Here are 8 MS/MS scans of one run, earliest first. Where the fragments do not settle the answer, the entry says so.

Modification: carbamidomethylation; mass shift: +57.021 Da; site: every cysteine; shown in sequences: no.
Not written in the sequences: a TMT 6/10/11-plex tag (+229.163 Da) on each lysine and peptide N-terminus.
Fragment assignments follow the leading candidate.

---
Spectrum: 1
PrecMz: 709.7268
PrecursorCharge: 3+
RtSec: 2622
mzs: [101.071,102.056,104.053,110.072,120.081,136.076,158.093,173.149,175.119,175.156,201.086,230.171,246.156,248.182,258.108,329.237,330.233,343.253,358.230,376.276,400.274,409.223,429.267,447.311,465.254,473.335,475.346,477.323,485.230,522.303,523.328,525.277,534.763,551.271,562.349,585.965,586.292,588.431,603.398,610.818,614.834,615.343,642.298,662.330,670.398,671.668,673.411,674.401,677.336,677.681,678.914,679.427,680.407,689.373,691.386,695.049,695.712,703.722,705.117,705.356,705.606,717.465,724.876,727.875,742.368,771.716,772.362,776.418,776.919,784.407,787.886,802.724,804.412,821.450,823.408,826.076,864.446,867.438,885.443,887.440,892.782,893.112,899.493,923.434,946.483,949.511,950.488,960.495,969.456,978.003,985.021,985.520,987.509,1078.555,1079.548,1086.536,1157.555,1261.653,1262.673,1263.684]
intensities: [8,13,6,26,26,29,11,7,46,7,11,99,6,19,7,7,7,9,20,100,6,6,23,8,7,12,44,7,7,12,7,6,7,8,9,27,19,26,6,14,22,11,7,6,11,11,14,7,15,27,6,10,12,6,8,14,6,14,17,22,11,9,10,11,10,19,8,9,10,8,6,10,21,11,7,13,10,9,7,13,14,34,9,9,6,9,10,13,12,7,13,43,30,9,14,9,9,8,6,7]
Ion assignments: no assignments
Interpretation: not identified

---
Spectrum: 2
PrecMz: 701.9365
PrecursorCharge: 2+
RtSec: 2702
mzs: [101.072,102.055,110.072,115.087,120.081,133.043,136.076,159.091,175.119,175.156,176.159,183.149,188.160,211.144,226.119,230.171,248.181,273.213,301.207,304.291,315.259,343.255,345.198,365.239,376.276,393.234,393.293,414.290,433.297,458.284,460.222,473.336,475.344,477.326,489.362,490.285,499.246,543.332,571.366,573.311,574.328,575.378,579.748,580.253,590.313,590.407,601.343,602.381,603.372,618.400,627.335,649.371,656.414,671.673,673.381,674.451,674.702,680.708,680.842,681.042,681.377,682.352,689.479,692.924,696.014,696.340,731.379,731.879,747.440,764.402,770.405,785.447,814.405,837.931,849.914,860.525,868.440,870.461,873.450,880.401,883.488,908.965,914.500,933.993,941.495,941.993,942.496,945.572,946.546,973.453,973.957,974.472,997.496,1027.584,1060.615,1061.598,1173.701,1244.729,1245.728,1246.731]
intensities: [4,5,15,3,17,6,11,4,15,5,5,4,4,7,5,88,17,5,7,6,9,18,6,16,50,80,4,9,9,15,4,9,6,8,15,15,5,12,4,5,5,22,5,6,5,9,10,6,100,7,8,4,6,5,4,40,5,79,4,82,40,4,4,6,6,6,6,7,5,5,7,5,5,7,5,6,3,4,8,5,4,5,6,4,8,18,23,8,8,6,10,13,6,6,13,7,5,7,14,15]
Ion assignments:
imm(E): 102.055
tag ion: 230.171
a1: 315.259
b1: 343.255
y1: 376.276
b2: 414.290
y2: 489.362
b3: 543.332
y3: 618.400
b4: 656.414
p-H2O²⁺: 692.924
y4: 747.440
b5: 785.447
y5: 860.525
b6: 914.500
b7: 1027.584
y7: 1060.615
Interpretation: IAQ(deam)LEEIK, probable, 85%; else other, outside chance, 15%
Elemental formula: C58[13C]8H113N11[15N]2O19
Explained intensity: 21%
Backbone bonds with an ion: 7 of 7
Protein: ATP synthase peripheral stalk subunit b, mitochondrial (Atp5pb, P19511)
Position in protein: 132-139
Species: Rattus norvegicus
Residues whose order the peaks leave open: none

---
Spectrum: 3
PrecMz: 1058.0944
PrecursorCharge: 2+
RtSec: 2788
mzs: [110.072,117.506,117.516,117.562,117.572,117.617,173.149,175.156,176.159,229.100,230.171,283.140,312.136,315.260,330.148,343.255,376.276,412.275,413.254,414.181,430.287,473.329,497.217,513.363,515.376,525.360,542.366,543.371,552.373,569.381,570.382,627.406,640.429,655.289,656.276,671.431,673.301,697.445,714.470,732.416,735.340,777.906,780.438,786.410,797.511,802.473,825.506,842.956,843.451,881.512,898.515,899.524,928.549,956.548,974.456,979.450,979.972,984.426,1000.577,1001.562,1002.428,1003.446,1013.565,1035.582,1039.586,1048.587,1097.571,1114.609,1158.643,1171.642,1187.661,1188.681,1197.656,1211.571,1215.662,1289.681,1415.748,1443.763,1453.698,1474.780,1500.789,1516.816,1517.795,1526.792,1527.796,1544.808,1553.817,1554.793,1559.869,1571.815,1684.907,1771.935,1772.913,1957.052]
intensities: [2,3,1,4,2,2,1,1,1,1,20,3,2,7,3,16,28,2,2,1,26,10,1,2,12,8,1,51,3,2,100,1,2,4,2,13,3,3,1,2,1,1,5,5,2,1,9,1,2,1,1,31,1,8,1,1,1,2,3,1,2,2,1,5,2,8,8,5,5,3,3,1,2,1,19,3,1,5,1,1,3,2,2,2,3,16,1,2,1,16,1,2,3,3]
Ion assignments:
PM internal: 229.100
tag ion: 230.171
PGQ internal: 283.140
TPM-H2O internal: 312.136
a1: 315.260
TPM internal: 330.148
b1: 343.255
y1: 376.276
b2-H2O: 412.275
PGQM internal: 414.181
b2: 430.287
y2: 473.329
a3: 515.376
b3-H2O: 525.360
b3: 543.371
y3-H2O: 552.373
y3: 570.382
b4: 640.429
y4: 671.431
b5: 697.445
y13-NH3²⁺: 777.906
y13²⁺: 786.410
a6: 797.511
y5: 802.473
b6: 825.506
y14²⁺: 842.956
y14²⁺ M+1: 843.451
y6-H2O: 881.512
y6: 899.524
a7: 928.549
b7: 956.548
y7: 1000.577
b8-H2O: 1039.586
p-H2O²⁺: 1048.587
b9: 1114.609
y9: 1158.643
a10: 1187.661
b10-H2O: 1197.656
b10: 1215.662
y10: 1289.681
b12: 1443.763
a13: 1516.816
b13-H2O: 1526.792
b13-H2O M+1: 1527.796
b13: 1544.808
y13-H2O: 1553.817
y13-NH3: 1554.793
y13: 1571.815
y14: 1684.907
y15: 1771.935
Interpretation: ISLPGQMTGTPMTPPK via the M+1 peak, secure, 99%
Elemental formula: C88[13C]8H162N20[15N]2O26S2
Explained intensity: 84%
Backbone bonds with an ion: 14 of 15
Protein: Golgi reassembly stacking protein 2 (Gorasp2, A0A8I6A616)
Position in protein: 213-228
Species: Rattus norvegicus
Residues whose order the peaks leave open: T8-G9

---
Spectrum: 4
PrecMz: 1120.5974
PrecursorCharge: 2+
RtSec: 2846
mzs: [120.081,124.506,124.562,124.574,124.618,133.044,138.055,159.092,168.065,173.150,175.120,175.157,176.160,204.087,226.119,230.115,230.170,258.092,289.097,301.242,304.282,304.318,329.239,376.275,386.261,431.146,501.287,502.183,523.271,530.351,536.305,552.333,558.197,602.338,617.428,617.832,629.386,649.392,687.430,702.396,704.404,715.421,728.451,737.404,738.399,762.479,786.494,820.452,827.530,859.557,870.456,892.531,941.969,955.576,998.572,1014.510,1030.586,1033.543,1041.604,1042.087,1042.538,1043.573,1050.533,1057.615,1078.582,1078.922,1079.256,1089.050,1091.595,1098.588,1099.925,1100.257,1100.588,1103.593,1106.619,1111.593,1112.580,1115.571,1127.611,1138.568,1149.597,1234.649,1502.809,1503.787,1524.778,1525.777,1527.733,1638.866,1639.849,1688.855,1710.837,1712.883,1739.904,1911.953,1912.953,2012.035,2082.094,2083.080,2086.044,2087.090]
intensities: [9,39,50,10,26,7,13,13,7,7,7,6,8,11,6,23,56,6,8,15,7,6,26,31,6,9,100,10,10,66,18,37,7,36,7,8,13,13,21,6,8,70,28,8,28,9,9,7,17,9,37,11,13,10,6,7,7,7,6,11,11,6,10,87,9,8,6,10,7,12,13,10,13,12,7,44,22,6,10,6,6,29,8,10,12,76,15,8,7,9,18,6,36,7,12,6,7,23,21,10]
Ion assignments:
imm(F): 120.081
tag ion: 230.170
a1: 301.242
b1: 329.239
y1: 376.275
b2: 386.261
b3: 501.287
y3: 530.351
b4: 602.338
a5: 687.430
b5: 715.421
y5: 738.399
y14²⁺: 870.456
b8: 998.572
y7: 1014.510
p-H2O²⁺: 1111.593
b9: 1127.611
b12: 1502.809
y12: 1525.777
y13: 1638.866
b14: 1710.837
y14: 1739.904
y16: 1911.953
y16 M+1: 1912.953
Interpretation: VGDTIPSVEVFEGEPGK plus a sodium ion in place of a proton (+21.982 Da), site not determined, probable, 90%
Protein: Peroxiredoxin-5, mitochondrial (Prdx5, Q9R063)
Position in protein: 57-73
Species: Rattus norvegicus

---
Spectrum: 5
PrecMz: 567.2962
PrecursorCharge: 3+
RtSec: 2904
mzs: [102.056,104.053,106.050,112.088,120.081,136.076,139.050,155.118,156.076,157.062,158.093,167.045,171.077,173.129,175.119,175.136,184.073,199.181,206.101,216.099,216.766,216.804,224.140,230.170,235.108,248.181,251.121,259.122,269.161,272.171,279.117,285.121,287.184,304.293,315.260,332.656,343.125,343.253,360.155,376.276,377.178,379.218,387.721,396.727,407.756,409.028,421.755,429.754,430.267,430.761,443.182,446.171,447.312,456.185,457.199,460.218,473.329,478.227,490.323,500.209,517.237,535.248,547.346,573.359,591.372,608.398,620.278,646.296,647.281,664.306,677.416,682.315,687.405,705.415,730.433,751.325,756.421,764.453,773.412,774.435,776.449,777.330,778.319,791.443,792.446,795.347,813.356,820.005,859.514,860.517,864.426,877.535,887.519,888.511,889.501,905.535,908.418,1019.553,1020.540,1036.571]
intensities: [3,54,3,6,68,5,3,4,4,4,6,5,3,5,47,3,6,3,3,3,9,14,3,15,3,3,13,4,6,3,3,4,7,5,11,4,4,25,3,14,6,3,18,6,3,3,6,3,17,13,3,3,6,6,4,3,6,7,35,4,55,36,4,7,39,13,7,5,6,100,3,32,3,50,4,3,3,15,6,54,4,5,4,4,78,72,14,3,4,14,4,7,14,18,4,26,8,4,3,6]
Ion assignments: no assignments
Interpretation: unknown

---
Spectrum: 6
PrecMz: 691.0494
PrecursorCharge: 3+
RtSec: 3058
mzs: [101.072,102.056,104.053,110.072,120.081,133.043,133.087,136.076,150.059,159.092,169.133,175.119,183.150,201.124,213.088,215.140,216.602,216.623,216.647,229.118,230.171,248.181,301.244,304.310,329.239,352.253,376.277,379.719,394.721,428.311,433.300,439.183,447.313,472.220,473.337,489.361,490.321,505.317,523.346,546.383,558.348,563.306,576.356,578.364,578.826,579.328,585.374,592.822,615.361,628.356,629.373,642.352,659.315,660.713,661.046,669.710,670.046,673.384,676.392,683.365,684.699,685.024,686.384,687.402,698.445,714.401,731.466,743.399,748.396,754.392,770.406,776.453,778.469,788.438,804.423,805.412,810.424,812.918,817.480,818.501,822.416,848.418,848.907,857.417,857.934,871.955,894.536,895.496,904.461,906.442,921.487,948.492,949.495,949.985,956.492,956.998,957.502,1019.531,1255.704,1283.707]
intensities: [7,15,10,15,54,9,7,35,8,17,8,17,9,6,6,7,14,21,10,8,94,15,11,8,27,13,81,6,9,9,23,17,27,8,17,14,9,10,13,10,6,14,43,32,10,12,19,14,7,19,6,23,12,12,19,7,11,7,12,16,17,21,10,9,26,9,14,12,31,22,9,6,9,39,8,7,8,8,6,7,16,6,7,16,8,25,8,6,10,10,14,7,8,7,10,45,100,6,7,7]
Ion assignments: no assignments
Interpretation: no reliable match

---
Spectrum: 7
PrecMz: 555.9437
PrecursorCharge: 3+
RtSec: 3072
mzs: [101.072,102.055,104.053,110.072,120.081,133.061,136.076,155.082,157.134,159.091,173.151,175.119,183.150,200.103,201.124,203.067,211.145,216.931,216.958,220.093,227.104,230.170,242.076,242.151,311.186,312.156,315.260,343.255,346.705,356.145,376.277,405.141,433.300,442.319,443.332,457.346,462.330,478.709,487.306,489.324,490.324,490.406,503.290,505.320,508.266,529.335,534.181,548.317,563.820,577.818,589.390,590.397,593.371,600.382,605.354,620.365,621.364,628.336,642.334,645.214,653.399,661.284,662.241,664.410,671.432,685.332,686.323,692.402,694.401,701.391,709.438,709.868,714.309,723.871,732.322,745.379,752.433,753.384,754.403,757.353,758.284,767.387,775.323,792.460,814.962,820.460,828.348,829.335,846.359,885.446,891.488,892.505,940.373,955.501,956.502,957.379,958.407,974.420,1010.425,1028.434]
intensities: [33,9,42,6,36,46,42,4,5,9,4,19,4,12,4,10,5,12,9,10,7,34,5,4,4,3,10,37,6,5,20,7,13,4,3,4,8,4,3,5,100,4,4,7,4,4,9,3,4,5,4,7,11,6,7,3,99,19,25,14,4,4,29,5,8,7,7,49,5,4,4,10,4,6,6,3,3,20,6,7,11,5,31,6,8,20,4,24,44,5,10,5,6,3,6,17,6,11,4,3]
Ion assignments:
imm(Q): 101.072
imm(M): 104.053
imm(F): 120.081
y1: 133.061
imm(Y): 136.076
AQ internal: 200.103
y2-NH3: 203.067
y2: 220.093
tag ion: 230.170
LQ internal: 242.151
a1: 315.260
b1: 343.255
a2: 462.330
b2: 490.324
y4: 534.181
a3: 593.371
b3: 621.364
y5-NH3: 645.214
y5: 662.241
a4: 664.410
b4: 692.402
y6: 775.323
a5: 792.460
b5: 820.460
y7-H2O: 828.348
y7-NH3: 829.335
y7: 846.359
y8: 974.420
y9-NH3: 1028.434
Interpretation: LFMAQALQEYSN plus a sodium ion in place of a proton (+21.982 Da), site not determined, probable, 90%

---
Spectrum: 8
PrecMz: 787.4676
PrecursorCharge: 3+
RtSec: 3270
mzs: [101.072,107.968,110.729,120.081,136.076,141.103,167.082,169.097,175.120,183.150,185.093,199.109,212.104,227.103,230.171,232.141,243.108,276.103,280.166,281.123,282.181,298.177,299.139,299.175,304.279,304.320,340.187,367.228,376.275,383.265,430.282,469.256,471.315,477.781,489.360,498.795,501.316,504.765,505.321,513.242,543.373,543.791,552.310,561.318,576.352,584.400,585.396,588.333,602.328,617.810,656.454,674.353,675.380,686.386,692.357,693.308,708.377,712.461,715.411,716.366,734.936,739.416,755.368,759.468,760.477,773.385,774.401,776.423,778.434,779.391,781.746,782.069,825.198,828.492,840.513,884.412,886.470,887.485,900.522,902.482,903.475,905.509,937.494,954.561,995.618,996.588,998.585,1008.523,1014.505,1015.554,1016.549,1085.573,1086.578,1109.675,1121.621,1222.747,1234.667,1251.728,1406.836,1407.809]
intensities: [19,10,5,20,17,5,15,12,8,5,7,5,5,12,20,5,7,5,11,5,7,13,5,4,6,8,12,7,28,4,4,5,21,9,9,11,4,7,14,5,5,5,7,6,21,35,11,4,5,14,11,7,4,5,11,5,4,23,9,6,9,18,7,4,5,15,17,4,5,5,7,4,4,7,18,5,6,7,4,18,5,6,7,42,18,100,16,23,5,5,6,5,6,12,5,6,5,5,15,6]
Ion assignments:
imm(Q): 101.072
y1: 175.120
tag ion: 230.171
y2: 232.141
PSL-H2O internal: 280.166
LPA internal: 282.181
PSL internal: 298.177
b2: 471.315
y9²⁺: 498.795
b3: 584.400
y5: 602.328
b4: 712.461
y6: 715.411
y7: 828.492
b5: 840.513
b6: 954.561
y9: 996.588
y10: 1109.675
b8-NH3: 1121.621
y11: 1222.747
b9: 1251.728
y13: 1406.836
Interpretation: QIIQQNPSLLPALLQ(deam)QIGR, uncertain, 50%; else QIIQQNPSLLPALLQQ(deam)IGR, uncertain, 45%
Protein: UV excision repair protein RAD23 homolog B (Rad23b, Q4KMA2)
Position in protein: 290-308
Species: Rattus norvegicus

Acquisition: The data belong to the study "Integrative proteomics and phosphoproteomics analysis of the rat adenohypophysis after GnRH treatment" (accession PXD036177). The sample originates from Rattus norvegicus. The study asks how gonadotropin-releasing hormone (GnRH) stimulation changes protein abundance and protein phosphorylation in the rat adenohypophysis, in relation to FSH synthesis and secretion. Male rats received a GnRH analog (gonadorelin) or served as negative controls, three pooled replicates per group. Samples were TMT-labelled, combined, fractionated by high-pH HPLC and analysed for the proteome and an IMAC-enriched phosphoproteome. Peptides were generated by digestion with trypsin. Setup: Q Exactive HF, HCD.